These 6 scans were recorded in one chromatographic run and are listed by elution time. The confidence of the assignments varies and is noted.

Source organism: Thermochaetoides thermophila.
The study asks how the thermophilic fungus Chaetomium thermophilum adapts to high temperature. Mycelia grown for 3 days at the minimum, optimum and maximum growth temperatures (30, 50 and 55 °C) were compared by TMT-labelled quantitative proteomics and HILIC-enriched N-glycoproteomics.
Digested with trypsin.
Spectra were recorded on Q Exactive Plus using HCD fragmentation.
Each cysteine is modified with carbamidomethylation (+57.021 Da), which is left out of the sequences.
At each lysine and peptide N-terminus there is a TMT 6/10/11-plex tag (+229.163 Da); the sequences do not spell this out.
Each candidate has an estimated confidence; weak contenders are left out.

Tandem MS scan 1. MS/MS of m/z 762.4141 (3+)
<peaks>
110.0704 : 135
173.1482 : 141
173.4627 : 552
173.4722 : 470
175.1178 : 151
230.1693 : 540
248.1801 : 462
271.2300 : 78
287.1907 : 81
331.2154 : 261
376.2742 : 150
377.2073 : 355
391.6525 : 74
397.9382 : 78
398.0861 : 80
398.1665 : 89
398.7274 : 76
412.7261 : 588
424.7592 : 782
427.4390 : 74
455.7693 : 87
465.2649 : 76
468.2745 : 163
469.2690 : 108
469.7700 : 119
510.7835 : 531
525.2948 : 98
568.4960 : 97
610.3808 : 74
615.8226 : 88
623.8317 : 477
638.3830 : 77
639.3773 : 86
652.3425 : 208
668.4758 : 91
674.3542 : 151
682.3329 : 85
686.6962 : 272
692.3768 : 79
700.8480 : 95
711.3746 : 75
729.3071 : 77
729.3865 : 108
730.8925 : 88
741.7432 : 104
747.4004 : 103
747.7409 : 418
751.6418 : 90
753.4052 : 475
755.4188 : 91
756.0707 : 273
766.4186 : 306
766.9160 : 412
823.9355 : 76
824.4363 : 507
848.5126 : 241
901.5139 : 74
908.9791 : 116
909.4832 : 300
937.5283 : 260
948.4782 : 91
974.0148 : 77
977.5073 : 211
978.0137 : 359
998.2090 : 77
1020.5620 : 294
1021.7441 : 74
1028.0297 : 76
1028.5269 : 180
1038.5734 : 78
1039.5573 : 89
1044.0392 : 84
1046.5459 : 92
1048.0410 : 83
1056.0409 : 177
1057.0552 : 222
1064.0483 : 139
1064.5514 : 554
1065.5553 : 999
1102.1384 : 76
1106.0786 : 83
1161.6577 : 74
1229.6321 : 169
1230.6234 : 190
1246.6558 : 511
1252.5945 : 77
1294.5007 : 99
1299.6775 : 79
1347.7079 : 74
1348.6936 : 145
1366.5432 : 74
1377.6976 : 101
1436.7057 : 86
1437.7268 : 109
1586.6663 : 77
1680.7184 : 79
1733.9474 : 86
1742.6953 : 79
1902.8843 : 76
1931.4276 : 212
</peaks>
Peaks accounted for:
  175.1178 y1 +R
  848.5126 y5
  424.7592 y5^2
  1020.5620 y7 +GD
  510.7835 y7^2
  1246.6558 y9 +PE
  623.8317 y9^2
  1347.7079 y10 +T
  674.3542 y10^2
  730.8925 y11^2 +I
  766.4186 y12^2 +A
  823.9355 y13^2 +D
  908.9791 y15^2 +GL
  977.5073 y16^2 +H
  331.2154 b1 +T
  468.2745 b2 +H
  525.2948 b3 +G
  638.3830 b4 +L
  753.4052 b5 +D
  377.2073 b5^2
  824.4363 b6 +A
  412.7261 b6^2
  937.5283 b7 +I
  469.2690 b7^2
  1038.5734 b8 +T
  1436.7057 b12
  1229.6321 y9-17
  652.3425 b11-18^2
  1046.5459 b16-18^2
  610.3808 a4
  756.0707 precursor-18^3
  110.0704 imm H
  230.1693 whole tag
  469.7700 b7^2+i
  766.9160 y12^2+i
  909.4832 y15^2+i
  978.0137 y16^2+i
Proposed peptide: THGLDAITPEGDTTNKR via the M+1 peak - secure

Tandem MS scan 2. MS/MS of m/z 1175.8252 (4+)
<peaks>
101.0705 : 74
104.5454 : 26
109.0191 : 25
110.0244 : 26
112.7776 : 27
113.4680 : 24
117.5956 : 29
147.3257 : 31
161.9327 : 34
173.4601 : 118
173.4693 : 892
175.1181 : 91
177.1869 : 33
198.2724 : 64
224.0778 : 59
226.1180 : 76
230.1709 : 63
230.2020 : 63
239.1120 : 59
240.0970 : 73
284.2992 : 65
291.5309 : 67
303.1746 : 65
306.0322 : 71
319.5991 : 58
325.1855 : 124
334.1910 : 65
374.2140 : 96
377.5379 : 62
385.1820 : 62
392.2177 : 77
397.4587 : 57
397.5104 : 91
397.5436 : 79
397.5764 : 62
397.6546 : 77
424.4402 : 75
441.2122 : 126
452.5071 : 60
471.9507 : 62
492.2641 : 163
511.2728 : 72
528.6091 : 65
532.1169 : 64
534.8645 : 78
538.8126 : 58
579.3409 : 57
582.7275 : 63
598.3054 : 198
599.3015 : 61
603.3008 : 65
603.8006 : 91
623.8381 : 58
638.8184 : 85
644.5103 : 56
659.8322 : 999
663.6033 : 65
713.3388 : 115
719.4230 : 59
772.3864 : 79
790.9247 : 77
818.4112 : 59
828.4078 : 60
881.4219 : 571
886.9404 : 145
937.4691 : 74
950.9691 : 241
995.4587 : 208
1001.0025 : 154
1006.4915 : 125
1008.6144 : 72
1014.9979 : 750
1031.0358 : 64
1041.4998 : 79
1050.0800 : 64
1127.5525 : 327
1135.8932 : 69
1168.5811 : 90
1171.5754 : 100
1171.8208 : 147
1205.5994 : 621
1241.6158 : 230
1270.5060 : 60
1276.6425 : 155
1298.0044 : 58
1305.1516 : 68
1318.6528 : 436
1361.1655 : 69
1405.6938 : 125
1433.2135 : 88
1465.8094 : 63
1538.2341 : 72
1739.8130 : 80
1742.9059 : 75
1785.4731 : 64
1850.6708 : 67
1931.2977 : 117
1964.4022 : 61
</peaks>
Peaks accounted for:
  175.1181 y1 +R
  303.1746 y2 +Q
  374.2140 y3 +A
  511.2728 y4 +H
  598.3054 y5 +S
  713.3388 y6 +D
  881.4219 y8 +PA
  441.2122 y8^2
  995.4587 y9 +N
  1205.5994 y11 +PL
  603.3008 y11^2
  1276.6425 y12 +A
  638.8184 y12^2
  492.2641 b2 +FD
  1318.6528 b10
  659.8322 b10^2
  772.3864 b12^2 +PQ
  886.9404 b14^2 +TQ
  950.9691 b15^2 +Q
  1014.9979 b16^2 +Q
  1127.5525 b18^2 +PQ
  1305.1516 b21^2 +VQQ
  1433.2135 b23^2 +QQ
  1739.8130 y31-18^2
  1006.4915 b16-17^2
  1168.5811 b19-17^2
  226.1180 internal PQ
  325.1855 internal PQV
  385.1820 internal QQQ
  101.0705 imm Q
  230.1709 whole tag
  603.8006 y11^2+i
Proposed peptide: FDTSAQRPADPQTQQQPQVQQQQSNTQQAPLNPADSHAQR via the M+1 peak - favoured or FDTSAQRPADPQTQQQPQVQQQQSNTQQ(+0.98)APLNPADSHAQR - outside chance

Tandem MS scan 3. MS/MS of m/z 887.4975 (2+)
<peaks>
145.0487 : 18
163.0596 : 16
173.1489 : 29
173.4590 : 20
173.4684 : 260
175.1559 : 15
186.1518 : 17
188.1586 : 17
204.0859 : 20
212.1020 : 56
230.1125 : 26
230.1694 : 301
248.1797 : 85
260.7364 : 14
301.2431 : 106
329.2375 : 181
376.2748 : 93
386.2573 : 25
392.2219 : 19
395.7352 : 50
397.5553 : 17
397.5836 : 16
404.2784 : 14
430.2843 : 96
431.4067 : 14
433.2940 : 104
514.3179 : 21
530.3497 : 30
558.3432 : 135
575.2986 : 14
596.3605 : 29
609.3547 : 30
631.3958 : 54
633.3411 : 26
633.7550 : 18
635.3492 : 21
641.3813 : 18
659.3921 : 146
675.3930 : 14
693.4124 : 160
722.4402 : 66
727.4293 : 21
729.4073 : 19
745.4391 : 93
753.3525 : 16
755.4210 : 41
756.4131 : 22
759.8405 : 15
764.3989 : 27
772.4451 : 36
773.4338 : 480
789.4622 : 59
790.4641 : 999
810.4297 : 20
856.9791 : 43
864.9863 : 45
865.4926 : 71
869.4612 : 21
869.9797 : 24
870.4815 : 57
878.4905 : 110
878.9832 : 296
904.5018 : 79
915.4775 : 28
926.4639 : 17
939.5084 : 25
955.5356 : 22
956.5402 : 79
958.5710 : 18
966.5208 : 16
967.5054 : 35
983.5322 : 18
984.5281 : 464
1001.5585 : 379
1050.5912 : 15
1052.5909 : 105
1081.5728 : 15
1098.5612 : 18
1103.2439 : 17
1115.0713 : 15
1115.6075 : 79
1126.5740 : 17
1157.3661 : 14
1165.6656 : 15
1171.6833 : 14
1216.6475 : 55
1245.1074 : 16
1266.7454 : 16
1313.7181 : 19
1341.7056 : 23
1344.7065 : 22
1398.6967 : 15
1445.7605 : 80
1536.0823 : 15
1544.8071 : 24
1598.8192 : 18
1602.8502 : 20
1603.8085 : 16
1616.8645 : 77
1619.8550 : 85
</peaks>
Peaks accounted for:
  376.2748 y1 +K
  433.2940 y2 +G
  596.3605 y3 +Y
  693.4124 y4 +P
  790.4641 y5 +P
  904.5018 y6 +N
  1001.5585 y7 +P
  1115.6075 y8 +N
  1216.6475 y9 +T
  1344.7065 y10 +Q
  1445.7605 y11 +T
  329.2375 b1 +V
  430.2843 b2 +T
  558.3432 b3 +Q
  659.3921 b4 +T
  773.4338 b5 +N
  870.4815 b6 +P
  984.5281 b7 +N
  1081.5728 b8 +P
  1341.7056 b10 +PY
  641.3813 b4-18
  755.4210 b5-18
  756.4131 b5-17
  966.5208 b7-18
  967.5054 b7-17
  301.2431 a1
  530.3497 a3
  631.3958 a4
  745.4391 a5
  878.4905 precursor-18^2
  878.9832 precursor-17^2
  212.1020 internal NP
  230.1125 internal TQ
  230.1694 whole tag
Proposed peptide: VTQTNPNPPYGK - secure

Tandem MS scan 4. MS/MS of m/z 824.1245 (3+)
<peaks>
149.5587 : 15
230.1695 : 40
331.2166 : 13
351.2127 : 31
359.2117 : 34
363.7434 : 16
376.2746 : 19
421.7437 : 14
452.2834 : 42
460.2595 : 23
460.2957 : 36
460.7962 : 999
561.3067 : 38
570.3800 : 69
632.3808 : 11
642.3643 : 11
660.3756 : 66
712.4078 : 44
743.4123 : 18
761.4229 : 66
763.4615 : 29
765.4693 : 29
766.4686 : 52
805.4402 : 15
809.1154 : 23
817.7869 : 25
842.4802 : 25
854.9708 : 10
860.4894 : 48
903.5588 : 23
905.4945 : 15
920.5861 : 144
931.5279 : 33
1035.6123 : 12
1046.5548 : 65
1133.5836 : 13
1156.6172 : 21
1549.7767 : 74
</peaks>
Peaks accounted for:
  376.2746 y1 +K
  570.3800 y3 +PP
  363.7434 y4^2 +R
  920.5861 y6 +PP
  460.7962 y6^2
  1035.6123 y7 +D
  712.4078 y11^2
  805.4402 y13^2 +AD
  854.9708 y14^2 +V
  905.4945 y15^2 +T
  359.2117 b1 +E
  460.2595 b2 +T
  561.3067 b3 +T
  660.3756 b4 +V
  761.4229 b5 +T
  860.4894 b6 +V
  931.5279 b7 +A
  1046.5548 b8 +D
  1133.5836 b9 +S
  1549.7767 b13
  903.5588 y6-17
  452.2834 y6-17^2
  642.3643 b4-18
  743.4123 b5-18
  842.4802 b6-18
  331.2166 a1
  632.3808 a4
  817.7869 precursor-18^3
  351.2127 internal PPR
  230.1695 whole tag
Proposed peptide: ETTVTVADSTTVDPPRPPK via the M+1 peak - secure

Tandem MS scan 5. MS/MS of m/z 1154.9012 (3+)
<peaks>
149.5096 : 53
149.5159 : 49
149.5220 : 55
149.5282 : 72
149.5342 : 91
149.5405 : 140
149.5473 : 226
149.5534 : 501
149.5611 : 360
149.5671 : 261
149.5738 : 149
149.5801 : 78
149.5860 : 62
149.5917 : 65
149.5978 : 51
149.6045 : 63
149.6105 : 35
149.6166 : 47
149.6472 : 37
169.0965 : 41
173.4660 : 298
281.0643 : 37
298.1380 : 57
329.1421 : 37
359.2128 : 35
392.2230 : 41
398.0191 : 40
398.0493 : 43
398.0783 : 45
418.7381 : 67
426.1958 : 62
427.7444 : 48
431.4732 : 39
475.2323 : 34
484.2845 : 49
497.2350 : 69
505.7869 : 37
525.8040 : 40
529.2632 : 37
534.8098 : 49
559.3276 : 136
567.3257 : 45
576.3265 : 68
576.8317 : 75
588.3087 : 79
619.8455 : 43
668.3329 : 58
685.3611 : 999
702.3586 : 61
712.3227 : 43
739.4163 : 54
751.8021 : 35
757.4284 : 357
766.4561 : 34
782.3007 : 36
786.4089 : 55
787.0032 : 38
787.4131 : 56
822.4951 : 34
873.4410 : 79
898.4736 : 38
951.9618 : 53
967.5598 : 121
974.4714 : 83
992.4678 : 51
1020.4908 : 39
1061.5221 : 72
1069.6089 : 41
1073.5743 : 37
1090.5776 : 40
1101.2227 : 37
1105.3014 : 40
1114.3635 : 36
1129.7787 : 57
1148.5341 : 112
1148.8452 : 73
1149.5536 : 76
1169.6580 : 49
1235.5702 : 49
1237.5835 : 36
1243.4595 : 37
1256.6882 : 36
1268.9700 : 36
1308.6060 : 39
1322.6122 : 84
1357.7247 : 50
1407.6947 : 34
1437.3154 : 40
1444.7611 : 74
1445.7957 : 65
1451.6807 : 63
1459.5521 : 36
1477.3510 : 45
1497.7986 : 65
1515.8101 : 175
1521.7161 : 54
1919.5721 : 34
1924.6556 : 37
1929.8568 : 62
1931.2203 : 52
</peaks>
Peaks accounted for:
  588.3087 y5
  685.3611 y6 +P
  786.4089 y7 +T
  873.4410 y8 +S
  1061.5221 y10 +ST
  1235.5702 y12 +SS
  1322.6122 y13 +S
  1521.7161 y15 +AQ
  359.2128 b1 +E
  559.3276 b3 +IS
  757.4284 b5 +PT
  967.5598 b7 +PL
  1169.6580 b9 +TT
  1256.6882 b10 +S
  1357.7247 b11 +T
  1444.7611 b12 +S
  1515.8101 b13 +A
  668.3329 y6-17
  1929.8568 y19-17
  739.4163 b5-18
  1497.7986 b13-18
  298.1380 internal PAE
  329.1421 internal AEQ
  426.1958 internal PAEQ
  497.2350 internal PAEQA
  787.4131 y7+i
Proposed peptide: EISPTPLTTSTSAPAEQAQSSSSTSTPPSQTR via the M+1 peak - favoured or EISPTPLTTSTSAPAEQ(+0.98)AQSSSSTSTPPSQTR - outside chance or EISPTPLTTSTSAPAEQAQ(+0.98)SSSSTSTPPSQTR - outside chance

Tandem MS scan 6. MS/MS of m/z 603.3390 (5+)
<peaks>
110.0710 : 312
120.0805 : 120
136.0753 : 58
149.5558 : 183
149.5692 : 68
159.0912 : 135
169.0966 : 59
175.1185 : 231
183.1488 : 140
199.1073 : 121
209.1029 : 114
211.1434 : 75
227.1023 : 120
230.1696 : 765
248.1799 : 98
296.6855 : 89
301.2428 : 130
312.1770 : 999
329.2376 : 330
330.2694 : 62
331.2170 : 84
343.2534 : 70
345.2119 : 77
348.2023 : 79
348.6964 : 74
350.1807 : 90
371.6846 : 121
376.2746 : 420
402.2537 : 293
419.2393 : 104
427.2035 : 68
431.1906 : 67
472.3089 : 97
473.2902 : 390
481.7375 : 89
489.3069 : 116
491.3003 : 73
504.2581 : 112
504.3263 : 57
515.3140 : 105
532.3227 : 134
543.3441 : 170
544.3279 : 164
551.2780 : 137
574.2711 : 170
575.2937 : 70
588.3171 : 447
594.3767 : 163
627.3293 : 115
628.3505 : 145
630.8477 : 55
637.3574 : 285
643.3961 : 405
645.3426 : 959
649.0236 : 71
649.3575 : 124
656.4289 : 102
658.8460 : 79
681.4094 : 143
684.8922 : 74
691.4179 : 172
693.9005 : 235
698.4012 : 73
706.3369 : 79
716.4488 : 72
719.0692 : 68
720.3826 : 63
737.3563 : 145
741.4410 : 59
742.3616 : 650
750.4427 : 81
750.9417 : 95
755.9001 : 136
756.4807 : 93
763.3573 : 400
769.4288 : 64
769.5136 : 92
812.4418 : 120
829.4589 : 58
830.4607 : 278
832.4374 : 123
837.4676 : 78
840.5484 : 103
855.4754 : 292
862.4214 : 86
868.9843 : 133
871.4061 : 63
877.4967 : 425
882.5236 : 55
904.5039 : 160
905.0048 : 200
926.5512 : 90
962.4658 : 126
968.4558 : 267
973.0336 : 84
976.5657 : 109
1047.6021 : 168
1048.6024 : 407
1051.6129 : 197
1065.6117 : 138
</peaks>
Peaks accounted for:
  175.1185 y1 +R
  312.1770 y2 +H
  427.2035 y3 +D
  574.2711 y4 +F
  742.3616 y6 +PA
  371.6846 y6^2
  871.4061 y7 +E
  968.4558 y8 +P
  720.3826 y10^2 +NK
  755.9001 y11^2 +A
  812.4418 y12^2 +L
  868.9843 y13^2 +L
  904.5039 y14^2 +A
  973.0336 y15^2 +H
  649.0236 y15^3
  719.0692 y17^3 +PI
  331.2170 b1 +T
  402.2537 b2 +A
  473.2902 b3 +A
  588.3171 b4 +D
  645.3426 b5 +G
  855.4754 b7 +PL
  1065.6117 b9 +PI
  637.3574 b11^2 +HA
  693.9005 b12^2 +L
  750.4427 b13^2 +L
  681.4094 b16^3 +ANK
  627.3293 b5-18
  837.4676 b7-18
  1047.6021 b9-18
  628.3505 b11-18^2
  684.8922 b12-18^2
  741.4410 b13-18^2
  169.0966 internal PA
  183.1488 internal PL-28
  199.1073 internal PE-28
  209.1029 internal HA
  211.1434 internal PL
  227.1023 internal PE
  348.2023 internal PIH
  419.2393 internal PIHA
  431.1906 internal PAFD
  472.3089 internal NK
  532.3227 internal PIHAL
  543.3441 internal ANK
  656.4289 internal LANK
  698.4012 internal NKPE
  110.0710 imm H
  120.0805 imm F
  230.1696 whole tag
  649.3575 y15^3+i
  750.9417 b13^2+i
  905.0048 y14^2+i
  1048.6024 b9-18+i
Proposed peptide: TAADGPLPIHALLANKPEPAFDHR via the M+3 peak - secure